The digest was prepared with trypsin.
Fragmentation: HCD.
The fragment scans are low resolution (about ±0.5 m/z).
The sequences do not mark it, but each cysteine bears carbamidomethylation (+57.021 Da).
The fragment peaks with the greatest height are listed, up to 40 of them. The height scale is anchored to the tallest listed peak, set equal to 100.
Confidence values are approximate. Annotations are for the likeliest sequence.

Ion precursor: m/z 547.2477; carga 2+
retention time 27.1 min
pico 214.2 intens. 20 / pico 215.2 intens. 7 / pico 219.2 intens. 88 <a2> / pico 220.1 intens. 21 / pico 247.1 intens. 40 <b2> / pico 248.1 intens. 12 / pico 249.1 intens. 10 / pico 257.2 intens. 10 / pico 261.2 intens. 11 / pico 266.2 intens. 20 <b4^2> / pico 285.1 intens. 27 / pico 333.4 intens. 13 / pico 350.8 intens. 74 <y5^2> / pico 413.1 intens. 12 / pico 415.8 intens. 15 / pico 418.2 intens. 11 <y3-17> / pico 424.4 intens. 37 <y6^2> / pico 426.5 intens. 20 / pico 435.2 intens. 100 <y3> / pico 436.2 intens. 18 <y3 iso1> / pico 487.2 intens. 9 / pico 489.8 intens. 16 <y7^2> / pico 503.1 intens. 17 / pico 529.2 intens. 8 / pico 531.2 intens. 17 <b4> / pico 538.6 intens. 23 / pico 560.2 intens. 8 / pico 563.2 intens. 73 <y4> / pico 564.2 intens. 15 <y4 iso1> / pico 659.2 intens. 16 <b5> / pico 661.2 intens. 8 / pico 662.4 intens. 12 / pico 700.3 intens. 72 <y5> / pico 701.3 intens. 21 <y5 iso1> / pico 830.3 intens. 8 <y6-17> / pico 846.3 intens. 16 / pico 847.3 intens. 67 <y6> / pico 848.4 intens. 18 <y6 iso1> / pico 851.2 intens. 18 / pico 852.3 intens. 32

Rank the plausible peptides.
{"DMFHQPYR": 0.99}

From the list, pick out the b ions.
b2, b4 and b5.